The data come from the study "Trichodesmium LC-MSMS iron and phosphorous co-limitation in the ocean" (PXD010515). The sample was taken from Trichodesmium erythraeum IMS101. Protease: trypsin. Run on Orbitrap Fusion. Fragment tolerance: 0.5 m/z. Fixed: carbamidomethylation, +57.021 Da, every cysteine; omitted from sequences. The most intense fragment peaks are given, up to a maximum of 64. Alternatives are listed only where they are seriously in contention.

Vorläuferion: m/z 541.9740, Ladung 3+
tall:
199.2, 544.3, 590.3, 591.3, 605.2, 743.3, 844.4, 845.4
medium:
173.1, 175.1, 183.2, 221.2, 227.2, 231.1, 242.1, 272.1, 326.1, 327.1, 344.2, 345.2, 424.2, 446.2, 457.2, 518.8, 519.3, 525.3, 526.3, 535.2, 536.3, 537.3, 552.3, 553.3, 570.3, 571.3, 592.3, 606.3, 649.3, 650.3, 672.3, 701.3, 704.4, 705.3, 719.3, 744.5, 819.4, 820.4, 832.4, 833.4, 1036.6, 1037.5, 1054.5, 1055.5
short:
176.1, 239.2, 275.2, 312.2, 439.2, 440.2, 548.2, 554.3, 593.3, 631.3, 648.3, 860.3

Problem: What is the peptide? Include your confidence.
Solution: IIGATNPLTAEPGTIR
Confidence: 0.98
Lower-ranked matches: n/a

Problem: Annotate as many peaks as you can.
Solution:
175.1 y1
199.2 a2
227.2 b2
272.1 y5(2+)
446.2 y4
525.3 y5-H2O
526.3 y5-NH3
552.3 b6-H2O
553.3 b6-NH3
554.3 b6-NH3+i
570.3 b6
571.3 b6+i
590.3 b12(2+)
649.3 b7-H2O
672.3 y6
743.3 y7
744.5 y7+i
844.4 y8
845.4 y8+i
1054.5 y10
1055.5 y10+i

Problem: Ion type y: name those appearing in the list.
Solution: y1, y4, y5, y6, y7, y8 and y10.

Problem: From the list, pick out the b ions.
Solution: b2, b6 and b12.

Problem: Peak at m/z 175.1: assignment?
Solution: The ion y1 accounts for m/z 175.1: the last residue (R), charge 1+.

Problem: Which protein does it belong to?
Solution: Nucleoside diphosphate kinase (ndk, Q116S1), residues 87 to 102.